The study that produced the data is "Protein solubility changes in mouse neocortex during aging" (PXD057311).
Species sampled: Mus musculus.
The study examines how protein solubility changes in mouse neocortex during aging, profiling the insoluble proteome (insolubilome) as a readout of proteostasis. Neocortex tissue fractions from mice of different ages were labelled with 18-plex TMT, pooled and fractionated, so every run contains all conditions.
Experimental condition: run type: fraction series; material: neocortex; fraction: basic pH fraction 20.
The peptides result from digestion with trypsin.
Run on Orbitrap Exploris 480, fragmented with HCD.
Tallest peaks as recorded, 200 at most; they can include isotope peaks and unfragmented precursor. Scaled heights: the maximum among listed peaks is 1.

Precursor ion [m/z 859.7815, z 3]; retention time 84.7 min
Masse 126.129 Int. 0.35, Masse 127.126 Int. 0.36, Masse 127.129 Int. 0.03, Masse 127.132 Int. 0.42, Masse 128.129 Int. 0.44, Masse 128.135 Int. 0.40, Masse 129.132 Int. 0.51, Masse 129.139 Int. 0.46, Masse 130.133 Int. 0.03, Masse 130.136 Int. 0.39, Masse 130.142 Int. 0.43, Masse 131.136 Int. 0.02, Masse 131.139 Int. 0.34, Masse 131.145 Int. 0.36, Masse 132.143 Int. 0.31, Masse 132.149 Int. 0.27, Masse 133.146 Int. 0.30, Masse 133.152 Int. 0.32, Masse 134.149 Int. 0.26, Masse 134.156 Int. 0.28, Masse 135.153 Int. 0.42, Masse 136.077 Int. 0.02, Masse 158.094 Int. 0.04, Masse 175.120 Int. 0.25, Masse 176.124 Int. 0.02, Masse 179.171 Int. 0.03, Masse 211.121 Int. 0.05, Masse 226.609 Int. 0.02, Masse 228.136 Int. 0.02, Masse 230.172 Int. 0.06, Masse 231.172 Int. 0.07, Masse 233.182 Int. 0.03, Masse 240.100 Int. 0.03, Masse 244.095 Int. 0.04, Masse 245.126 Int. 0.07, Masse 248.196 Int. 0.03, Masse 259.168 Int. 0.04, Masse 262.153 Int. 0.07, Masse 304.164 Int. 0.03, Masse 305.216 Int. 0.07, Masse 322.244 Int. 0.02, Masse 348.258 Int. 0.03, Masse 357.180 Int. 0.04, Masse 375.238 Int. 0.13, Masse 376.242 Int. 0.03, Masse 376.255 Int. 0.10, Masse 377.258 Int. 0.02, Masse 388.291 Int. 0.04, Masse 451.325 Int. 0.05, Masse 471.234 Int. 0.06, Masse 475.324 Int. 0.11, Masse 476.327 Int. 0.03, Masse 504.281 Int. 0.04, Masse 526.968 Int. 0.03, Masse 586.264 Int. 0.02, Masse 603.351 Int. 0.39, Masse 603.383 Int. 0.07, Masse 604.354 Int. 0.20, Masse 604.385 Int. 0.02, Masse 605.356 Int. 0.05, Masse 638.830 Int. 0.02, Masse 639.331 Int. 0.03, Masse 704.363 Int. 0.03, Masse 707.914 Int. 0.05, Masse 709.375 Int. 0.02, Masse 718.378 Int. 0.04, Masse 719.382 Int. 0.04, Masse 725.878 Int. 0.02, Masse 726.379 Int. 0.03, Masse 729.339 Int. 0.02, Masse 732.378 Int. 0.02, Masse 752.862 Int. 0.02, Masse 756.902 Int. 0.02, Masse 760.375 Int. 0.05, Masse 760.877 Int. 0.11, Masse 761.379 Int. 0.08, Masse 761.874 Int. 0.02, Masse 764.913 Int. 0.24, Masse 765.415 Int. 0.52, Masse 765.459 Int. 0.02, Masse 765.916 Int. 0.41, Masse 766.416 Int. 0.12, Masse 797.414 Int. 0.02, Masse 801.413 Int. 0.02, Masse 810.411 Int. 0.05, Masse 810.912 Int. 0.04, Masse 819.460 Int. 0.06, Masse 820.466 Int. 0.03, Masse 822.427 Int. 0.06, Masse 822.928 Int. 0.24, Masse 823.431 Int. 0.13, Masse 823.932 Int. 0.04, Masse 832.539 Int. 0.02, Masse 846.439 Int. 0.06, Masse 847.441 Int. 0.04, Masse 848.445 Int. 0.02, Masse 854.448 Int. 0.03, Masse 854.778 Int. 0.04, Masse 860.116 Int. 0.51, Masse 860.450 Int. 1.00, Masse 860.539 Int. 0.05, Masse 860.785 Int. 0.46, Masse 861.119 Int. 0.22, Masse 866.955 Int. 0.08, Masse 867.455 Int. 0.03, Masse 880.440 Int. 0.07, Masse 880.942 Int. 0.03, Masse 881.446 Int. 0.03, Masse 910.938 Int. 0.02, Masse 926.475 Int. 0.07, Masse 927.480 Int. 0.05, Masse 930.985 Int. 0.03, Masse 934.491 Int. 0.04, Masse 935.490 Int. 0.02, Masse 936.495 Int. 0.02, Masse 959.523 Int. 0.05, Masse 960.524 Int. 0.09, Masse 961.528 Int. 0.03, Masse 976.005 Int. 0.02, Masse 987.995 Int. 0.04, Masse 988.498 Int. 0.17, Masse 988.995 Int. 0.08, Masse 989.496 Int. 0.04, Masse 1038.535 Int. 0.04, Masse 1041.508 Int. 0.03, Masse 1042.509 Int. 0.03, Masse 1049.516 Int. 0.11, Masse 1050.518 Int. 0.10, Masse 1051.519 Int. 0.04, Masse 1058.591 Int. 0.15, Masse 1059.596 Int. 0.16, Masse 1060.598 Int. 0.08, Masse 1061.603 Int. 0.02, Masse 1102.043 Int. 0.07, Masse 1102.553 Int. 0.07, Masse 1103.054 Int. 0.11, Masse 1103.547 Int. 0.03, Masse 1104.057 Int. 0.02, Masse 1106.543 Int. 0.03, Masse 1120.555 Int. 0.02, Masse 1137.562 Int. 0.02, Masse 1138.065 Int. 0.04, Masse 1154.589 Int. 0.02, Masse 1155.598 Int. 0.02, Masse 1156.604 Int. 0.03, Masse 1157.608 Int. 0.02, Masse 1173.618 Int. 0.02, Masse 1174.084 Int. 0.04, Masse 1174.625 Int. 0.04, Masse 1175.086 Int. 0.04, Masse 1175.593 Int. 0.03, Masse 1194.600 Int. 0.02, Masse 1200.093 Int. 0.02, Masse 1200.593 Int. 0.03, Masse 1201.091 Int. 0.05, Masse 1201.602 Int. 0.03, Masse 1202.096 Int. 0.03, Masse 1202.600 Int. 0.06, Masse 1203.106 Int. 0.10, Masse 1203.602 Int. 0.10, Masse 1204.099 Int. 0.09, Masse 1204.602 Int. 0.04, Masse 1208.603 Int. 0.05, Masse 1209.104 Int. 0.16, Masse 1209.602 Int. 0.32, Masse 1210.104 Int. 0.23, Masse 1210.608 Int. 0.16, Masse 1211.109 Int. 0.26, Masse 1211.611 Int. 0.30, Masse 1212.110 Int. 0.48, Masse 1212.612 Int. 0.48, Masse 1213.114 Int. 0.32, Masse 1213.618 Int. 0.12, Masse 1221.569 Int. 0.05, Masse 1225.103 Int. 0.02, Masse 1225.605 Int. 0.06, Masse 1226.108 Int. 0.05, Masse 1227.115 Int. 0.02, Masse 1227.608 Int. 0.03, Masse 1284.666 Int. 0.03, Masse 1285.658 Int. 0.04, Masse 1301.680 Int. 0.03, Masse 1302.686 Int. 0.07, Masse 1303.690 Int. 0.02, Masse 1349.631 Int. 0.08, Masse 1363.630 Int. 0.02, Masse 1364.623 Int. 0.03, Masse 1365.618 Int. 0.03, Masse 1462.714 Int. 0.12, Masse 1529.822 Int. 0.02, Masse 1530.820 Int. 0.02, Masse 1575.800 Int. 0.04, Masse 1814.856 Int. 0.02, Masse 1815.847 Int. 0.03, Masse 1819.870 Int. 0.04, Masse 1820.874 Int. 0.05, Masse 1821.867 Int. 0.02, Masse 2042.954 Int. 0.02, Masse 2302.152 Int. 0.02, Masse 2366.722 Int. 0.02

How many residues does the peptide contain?
The peptide has 20 residues.

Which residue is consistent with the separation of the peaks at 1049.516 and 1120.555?
The observed gap, 71.039, agrees with the residue mass of alanine (A), 71.037.

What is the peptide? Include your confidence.
(tmtpro)-AVQSEDDARQDVIQDVEISR
Certainty: 0.99

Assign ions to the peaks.
126.129 is reporter ion, 127.126 is reporter ion, 127.129 is reporter ion, 127.132 is reporter ion, 128.129 is reporter ion, 128.135 is reporter ion, 129.132 is reporter ion, 129.139 is reporter ion, 130.133 is reporter ion, 130.136 is reporter ion, 130.142 is reporter ion, 131.136 is reporter ion, 131.139 is reporter ion, 131.145 is reporter ion, 132.143 is reporter ion, 132.149 is reporter ion, 133.146 is reporter ion, 133.152 is reporter ion, 134.149 is reporter ion, 134.156 is reporter ion, 135.153 is reporter ion, 158.094 is y1-NH3, 175.120 is y1, 176.124 is y1+i, 245.126 is y2-NH3, 262.153 is y2, 305.216 is cleaved tag, 348.258 is a1, 357.180 is int. IQD, 375.238 is y3, 376.242 is y3+i, 376.255 is b1, 377.258 is b1+i, 471.234 is int. DARQ, 475.324 is b2, 476.327 is b2+i, 504.281 is y4, 603.351 is y5, 603.383 is b3, 604.354 is y5+i, 604.385 is b3+i, 605.356 is y5+2i, 638.830 is b9(2+), 639.331 is b9(2+)+i, 718.378 is y6, 760.375 is b11(2+), 764.913 is y13(2+), 819.460 is b5, 820.466 is b5+i, 822.427 is y14(2+), 846.439 is y7, 847.441 is y7+i, 848.445 is y7+2i, 934.491 is b6, 935.490 is b6+i, 936.495 is b6+2i, 959.523 is y8, 987.995 is b15(2+), 1049.516 is b7, 1050.518 is b7+i, 1051.519 is b7+2i, 1058.591 is y9, 1059.596 is y9+i, 1060.598 is y9+2i, 1061.603 is y9+3i, 1102.043 is b17(2+), 1102.553 is b17(2+)+i, 1103.054 is b17(2+)+2i, 1103.547 is b17(2+)+3i, 1120.555 is b8, 1156.604 is y10-NH3, 1157.608 is y10-NH3+i, 1173.618 is y10, 1301.680 is y11

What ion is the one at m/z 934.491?
The peak at m/z 934.491 is b6: the first 6 residues (AVQSED), charge 1+.

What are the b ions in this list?
b1, b2, b3, b5, b6, b7, b8, b9, b11, b15 and b17.

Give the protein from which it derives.
MAP kinase-activating death domain protein (Madd, Q80U28), residues 985 to 1004.

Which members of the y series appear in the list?
y1, y2, y3, y4, y5, y6, y7, y8, y9, y10, y11, y13 and y14.